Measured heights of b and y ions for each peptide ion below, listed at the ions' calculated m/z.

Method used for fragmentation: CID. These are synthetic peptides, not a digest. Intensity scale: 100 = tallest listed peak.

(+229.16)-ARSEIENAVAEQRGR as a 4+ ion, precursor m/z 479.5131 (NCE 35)
175.119  5 = y1
229.158  5 = b2 2+
232.140  6 = y2
258.654  76 = y4 2+
272.674  1 = b3 2+
301.207  2 = b1
323.175  6 = y5 2+
337.195  12 = b4 2+
358.694  5 = y6 2+
377.195  2 = y10 3+
388.242  2 = y3
393.737  4 = b5 2+
408.228  6 = y7 2+
414.890  2 = y11 3+
443.746  14 = y8 2+
457.308  3 = b2
458.258  25 = b6 2+
486.915  1 = y13 3+
500.768  17 = y9 2+
515.280  29 = b7 2+
516.300  11 = y4
538.948  5 = y14 3+
544.340  3 = b3
550.799  52 = b8 2+
561.971  6 = b13 3+
565.289  17 = y10 2+
580.978  13 = b14 3+
600.333  35 = b9 2+
621.831  22 = y11 2+
635.851  26 = b10 2+
645.343  3 = y5
673.383  1 = b4
686.352  13 = y12 2+
700.373  100 = b11 2+
716.380  2 = y6
729.868  6 = y13 2+

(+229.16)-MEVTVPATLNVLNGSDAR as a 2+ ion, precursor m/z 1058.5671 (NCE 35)
361.211  5 = b1
490.253  23 = b2
505.237  1 = y5
589.322  17 = b3
619.279  2 = y6
690.369  33 = b4
732.363  3 = y7
789.438  36 = b5
831.432  2 = y8
886.491  1 = b6
945.475  4 = y9
957.528  3 = b7
1159.607  3 = y11
1171.659  1 = b9
1230.644  3 = y12
1285.702  2 = b10
1327.696  100 = y13
1384.771  2 = b11
1426.765  9 = y14
1497.855  2 = b12
1527.812  15 = y15
1611.898  1 = b13
1626.881  6 = y16
1755.951  4 = b15
1870.978  7 = b16
1942.015  1 = b17

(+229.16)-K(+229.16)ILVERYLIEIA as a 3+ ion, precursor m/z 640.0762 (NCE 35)
294.218  4 = b1 2+
350.760  5 = b2 2+
407.302  9 = b3 2+
456.836  4 = b4 2+
521.357  7 = b5 2+
587.428  2 = b1
599.408  4 = b6 2+
680.939  4 = b7 2+
737.482  11 = b8 2+
794.024  25 = b9 2+
858.545  100 = b10 2+
877.514  2 = y7
915.087  5 = b11 2+
1105.625  2 = y9
1218.709  2 = y10

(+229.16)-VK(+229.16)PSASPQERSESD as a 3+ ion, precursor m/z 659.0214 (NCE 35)
221.077  3 = y2
329.239  36 = b1
343.752  58 = b2 2+
392.278  2 = b3 2+
435.794  27 = b4 2+
437.151  2 = y4
471.313  41 = b5 2+
474.207  8 = y8 2+
514.829  100 = b6 2+
517.723  3 = y9 2+
563.355  3 = b7 2+
593.253  34 = y5
596.757  3 = y11 2+
627.385  32 = b8 2+
645.284  7 = y12 2+
686.497  14 = b2
691.906  59 = b9 2+
722.295  8 = y6
769.956  2 = b10 2+
823.913  71 = y13 2+
850.354  3 = y7
870.581  5 = b4
877.994  7 = b12 2+
921.510  3 = b13 2+
941.618  5 = b5
947.406  44 = y8
1028.651  12 = b6
1034.438  19 = y9
1105.476  7 = y10
1192.508  7 = y11
1289.560  36 = y12

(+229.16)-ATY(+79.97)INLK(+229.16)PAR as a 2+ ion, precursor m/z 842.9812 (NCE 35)
301.207  18 = b1
343.209  75 = y3
402.255  9 = b2
464.301  1 = y6 2+
520.843  3 = y7 2+
645.285  9 = b3
671.880  51 = b7 2+
692.881  19 = y9 2+
700.467  59 = y4
720.407  2 = b8 2+
755.925  39 = b9 2+
758.369  30 = b4
813.551  94 = y5
872.412  29 = b5
927.594  39 = y6
985.496  38 = b6
1040.678  27 = y7
1283.707  11 = y8
1342.754  100 = b7
1384.755  34 = y9
1439.806  5 = b8
1510.844  22 = b9